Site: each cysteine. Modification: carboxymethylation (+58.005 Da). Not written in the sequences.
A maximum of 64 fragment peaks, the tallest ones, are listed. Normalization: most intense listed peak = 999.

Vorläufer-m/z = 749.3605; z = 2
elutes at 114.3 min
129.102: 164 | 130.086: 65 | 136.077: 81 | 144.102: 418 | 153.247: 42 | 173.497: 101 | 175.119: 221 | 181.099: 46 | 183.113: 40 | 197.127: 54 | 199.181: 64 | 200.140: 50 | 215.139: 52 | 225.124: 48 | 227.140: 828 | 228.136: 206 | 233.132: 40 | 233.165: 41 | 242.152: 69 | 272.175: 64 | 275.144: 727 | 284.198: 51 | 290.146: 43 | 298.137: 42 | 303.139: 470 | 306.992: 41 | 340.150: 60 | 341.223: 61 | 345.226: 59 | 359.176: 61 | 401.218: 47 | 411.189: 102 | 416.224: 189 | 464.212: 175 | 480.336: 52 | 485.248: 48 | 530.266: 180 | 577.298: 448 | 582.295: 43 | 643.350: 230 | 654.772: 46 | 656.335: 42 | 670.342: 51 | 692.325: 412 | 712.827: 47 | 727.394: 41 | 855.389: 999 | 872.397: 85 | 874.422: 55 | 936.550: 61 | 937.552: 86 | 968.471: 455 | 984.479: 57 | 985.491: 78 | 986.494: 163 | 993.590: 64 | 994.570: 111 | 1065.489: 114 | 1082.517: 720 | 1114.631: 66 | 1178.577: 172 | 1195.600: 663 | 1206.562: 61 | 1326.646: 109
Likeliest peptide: [Acetyl]-LM[Oxidation]LNLYDLSSDR
Probability correct: 0.90
Modified residues: acetylation on the N-terminus and oxidation on M2; Formula: C64H104N16O23S; Monoisotopic mass: 1496.7181 Da; Mass error: -7.8 ppm; Intensity explained: 63%; Bond coverage: 9 of 11; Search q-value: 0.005; Protein: BPI fold containing family B member 1 (BPIFB1, A0A4X1T1S8); Taxon: Sus scrofa
Peak annotations:
129.102: 164 [?] | 130.086: 65 [?] | 136.077: 81 [Imm-Y] | 144.102: 418 [?] | 153.247: 42 [?] | 173.497: 101 [?] | 175.119: 221 [y1] | 181.099: 46 [?] | 183.113: 40 [?] | 197.127: 54 [?] | 199.181: 64 [?] | 200.140: 50 [internal LN-CO] | 215.139: 52 [?] | 225.124: 48 [?] | 227.140: 828 [?] | 228.136: 206 [internal LN] | 233.132: 40 [?] | 233.165: 41 [?] | 242.152: 69 [?] | 272.175: 64 [?] | 275.144: 727 [a2] | 284.198: 51 [?] | 290.146: 43 [y2] | 298.137: 42 [?] | 303.139: 470 [b2] | 306.992: 41 [?] | 340.150: 60 [?] | 341.223: 61 [internal LNL] | 345.226: 59 [?] | 359.176: 61 [?] | 401.218: 47 [?] | 411.189: 102 [?] | 416.224: 189 [b3] | 464.212: 175 [y4] | 480.336: 52 [?] | 485.248: 48 [?] | 530.266: 180 [b4] | 577.298: 448 [y5] | 582.295: 43 [?] | 643.350: 230 [b5] | 654.772: 46 [?] | 656.335: 42 [?] | 670.342: 51 [?] | 692.325: 412 [y6] | 712.827: 47 [?] | 727.394: 41 [?] | 855.389: 999 [y7] | 872.397: 85 [?] | 874.422: 55 [?] | 936.550: 61 [?] | 937.552: 86 [?] | 968.471: 455 [y8] | 984.479: 57 [?] | 985.491: 78 [?] | 986.494: 163 [?] | 993.590: 64 [?] | 994.570: 111 [?] | 1065.489: 114 [y9-NH3] | 1082.517: 720 [y9] | 1114.631: 66 [?] | 1178.577: 172 [y10-NH3] | 1195.600: 663 [y10] | 1206.562: 61 [?] | 1326.646: 109 [?]

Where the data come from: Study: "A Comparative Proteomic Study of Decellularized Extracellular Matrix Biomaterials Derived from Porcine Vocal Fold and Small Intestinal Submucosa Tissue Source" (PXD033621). The biological material was derived from Sus scrofa. Sample details: material: vocal fold; treatment: decellularized. Digestion protease: trypsin. Which instrument? Orbitrap Fusion.